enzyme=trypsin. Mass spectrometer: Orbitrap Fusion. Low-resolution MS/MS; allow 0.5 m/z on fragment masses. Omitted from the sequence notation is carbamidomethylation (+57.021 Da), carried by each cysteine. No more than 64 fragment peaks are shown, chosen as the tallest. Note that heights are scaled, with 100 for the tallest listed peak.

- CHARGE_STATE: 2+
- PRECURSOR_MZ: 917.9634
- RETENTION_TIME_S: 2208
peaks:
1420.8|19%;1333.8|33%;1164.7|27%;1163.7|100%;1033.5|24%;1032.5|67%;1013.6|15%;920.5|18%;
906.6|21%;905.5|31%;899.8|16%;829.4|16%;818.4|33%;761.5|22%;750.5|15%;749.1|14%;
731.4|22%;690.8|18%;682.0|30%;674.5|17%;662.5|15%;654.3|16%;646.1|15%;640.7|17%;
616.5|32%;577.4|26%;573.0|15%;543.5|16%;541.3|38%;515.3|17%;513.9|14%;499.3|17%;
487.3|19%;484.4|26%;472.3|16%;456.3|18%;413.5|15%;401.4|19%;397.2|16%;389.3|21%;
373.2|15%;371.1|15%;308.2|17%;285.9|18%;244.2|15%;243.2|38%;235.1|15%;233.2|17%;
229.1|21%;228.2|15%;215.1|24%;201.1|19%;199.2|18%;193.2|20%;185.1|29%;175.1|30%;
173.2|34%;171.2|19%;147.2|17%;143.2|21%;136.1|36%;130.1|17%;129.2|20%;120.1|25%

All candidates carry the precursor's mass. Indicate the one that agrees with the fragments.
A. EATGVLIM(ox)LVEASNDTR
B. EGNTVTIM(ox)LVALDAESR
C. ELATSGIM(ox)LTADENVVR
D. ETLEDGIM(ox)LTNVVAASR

Chosen: C (ELATSGIM(ox)LTADENVVR). The matched b and y ions number 3 for A, 5 for B, 11 for C and 3 for D.

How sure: 0.99
Explained peaks: 175.1: y1, 373.2: y3, 487.3: y4, 616.5: y5, 731.4: y6, 1163.7: y10, 1333.8: y12, 1420.8: y13, 761.5: y14^2+, 243.2: b2, 397.2: b4-H2O, 484.4: b5-H2O, 541.3: b6-H2O, 654.3: b7-H2O, 215.1: a2, 1164.7: y10 isotope